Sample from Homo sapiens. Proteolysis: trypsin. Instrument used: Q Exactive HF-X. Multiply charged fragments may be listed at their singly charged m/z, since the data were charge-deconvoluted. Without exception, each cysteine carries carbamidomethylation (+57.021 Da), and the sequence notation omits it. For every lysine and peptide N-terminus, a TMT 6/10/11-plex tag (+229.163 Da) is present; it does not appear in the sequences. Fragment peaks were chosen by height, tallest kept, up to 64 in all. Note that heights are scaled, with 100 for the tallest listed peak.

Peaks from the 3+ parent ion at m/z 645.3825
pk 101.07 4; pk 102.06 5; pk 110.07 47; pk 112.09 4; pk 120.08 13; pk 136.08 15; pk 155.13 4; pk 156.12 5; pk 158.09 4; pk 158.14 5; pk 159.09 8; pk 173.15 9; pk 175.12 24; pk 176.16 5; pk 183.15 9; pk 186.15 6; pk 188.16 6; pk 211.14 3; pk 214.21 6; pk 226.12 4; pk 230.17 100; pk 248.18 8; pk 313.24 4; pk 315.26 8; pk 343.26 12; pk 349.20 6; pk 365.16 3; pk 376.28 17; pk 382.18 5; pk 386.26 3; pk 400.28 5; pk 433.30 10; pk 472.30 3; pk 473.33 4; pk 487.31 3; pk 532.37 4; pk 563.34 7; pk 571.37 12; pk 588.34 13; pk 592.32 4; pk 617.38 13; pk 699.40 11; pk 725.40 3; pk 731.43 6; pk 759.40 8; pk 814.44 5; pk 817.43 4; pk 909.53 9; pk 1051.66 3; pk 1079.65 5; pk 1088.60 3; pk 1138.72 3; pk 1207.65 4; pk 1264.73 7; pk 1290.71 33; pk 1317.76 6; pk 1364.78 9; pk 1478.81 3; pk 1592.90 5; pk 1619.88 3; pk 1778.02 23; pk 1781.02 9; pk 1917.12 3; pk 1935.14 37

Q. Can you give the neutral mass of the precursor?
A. Neutral mass: 1933.126 Da; formula: (m/z − 1.00728) × 3.

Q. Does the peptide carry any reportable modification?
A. None.

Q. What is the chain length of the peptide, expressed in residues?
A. Residues: 12.

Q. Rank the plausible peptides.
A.
1) LLDGMSKNPSGK [99%]

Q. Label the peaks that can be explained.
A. intact tag at 230.17, a1 at 315.26, b1 at 343.26, y1 at 376.28, y2 at 433.30, b3 at 571.37, y4 at 617.38, b9-NH3^2+ at 699.40, y5 at 731.43, b8 at 1317.76, y10 at 1478.81

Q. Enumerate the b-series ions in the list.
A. b1, b3 and b8.

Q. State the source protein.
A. ATR-interacting protein (ATRIP, Q8WXE1), residues 90 to 101.

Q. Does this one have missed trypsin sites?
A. Yes: after K7 (1 in all).